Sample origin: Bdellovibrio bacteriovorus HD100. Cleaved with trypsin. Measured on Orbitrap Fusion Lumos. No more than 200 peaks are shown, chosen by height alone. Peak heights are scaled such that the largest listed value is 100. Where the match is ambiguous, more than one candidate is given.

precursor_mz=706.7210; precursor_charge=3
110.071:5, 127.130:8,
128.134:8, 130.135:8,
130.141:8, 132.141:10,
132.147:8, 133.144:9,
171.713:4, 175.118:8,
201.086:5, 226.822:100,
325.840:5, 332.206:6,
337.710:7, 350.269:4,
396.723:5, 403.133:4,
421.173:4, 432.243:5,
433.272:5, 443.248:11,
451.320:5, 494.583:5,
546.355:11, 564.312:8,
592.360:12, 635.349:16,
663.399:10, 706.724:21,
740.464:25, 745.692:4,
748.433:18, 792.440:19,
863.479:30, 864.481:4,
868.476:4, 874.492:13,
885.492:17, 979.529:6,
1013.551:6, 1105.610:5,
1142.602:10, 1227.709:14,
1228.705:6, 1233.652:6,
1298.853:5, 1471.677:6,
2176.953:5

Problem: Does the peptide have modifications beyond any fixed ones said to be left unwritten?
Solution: Yes. Modification(s): a TMTpro tag on the N-terminus.

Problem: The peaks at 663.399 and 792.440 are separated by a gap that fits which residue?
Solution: Gap: 129.041 | Match: glutamate (E) | Residue mass: 129.043

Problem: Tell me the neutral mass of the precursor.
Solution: Mass (neutral) 2117.141 Da, computed as (m/z − 1.00728) × 3.

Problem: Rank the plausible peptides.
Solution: [+304.2071]-TSVAEAIEQHLAFLER
Reliability: very strong
Also possible: none found

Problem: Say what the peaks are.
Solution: 863.479 [b6], 706.724 [prec+++], 792.440 [b5], 748.433 [y6], 885.492 [y7], 635.349 [y5], 592.360 [b3], 443.248 [y7++], 132.141 [reporter], 1142.602 [y9], 663.399 [b4], 133.144 [reporter], 175.118 [y1], 130.135 [reporter], 127.130 [reporter], 132.147 [reporter], 130.141 [reporter], 564.312 [y4], 128.134 [reporter], 1233.652 [b9], 1013.551 [y8], 1105.610 [b8], 110.071 [immonium H], 201.086 [internal-AE], 864.481 [b6 iso1]

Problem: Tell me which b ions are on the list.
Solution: b3, b4, b5, b6, b8 and b9.